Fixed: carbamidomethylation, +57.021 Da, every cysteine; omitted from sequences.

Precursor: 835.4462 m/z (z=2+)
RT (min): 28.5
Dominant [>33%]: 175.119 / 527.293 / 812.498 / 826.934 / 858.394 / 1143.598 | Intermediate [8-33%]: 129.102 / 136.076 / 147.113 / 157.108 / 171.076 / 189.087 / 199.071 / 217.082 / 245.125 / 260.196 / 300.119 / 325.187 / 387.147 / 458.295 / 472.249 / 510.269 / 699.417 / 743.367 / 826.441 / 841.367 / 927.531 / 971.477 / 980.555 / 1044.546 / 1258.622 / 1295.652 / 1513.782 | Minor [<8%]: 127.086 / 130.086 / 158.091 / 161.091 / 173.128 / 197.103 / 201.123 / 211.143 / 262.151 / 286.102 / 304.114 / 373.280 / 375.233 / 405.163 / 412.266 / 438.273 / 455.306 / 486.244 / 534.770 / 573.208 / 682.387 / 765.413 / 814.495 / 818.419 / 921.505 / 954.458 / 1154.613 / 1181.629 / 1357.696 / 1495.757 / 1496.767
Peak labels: [(175.119, "y1"), (262.151, "y2"), (375.233, "y3"), (699.417, "y6"), (812.498, "y7"), (927.531, "y8"), (1143.598, "y10"), (1258.622, "y11"), (1357.696, "y12"), (1513.782, "y14"), (412.266, "b4"), (527.293, "b5"), (743.367, "b7"), (858.394, "b8"), (971.477, "b9"), (486.244, "b9²⁺"), (534.770, "b10²⁺"), (1295.652, "b12"), (157.108, "y1-H2O"), (158.091, "y1-NH3"), (245.125, "y2-NH3"), (472.249, "y4-NH3"), (682.387, "y6-NH3"), (1496.767, "y14-NH3"), (197.103, "b2-NH3"), (510.269, "b5-NH3"), (841.367, "b8-NH3"), (954.458, "b9-NH3"), (826.441, "precursor-H2O²⁺"), (826.934, "precursor-NH3²⁺"), (173.128, "int(IS-CO)"), (189.087, "int(SE-CO)"), (199.071, "int(SE-H2O)"), (201.123, "int(IS)"), (211.143, "int(LP)"), (217.082, "int(SE)"), (325.187, "int(PLN)"), (438.273, "int(LPLN)")]
Rank 1: RGVVDSEDLPLNISR
Certainty: 0.50
Alternatives: RGVVDSEDIPLNLSR, 0.50
Precursor neutral mass: 1668.878 Da

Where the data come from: The material is from Homo sapiens. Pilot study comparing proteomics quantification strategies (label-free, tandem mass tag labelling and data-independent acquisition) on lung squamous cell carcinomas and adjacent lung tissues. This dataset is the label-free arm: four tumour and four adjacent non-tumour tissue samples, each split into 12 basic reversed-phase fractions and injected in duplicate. Sample details: material: lung tissue; clinical group: lung squamous cell carcinoma tumor; method: label-free LC-MS/MS, Q Exactive, basic reversed-phase fractionation; fraction: bRPLC fraction 03. Peptide fragmentation: HCD.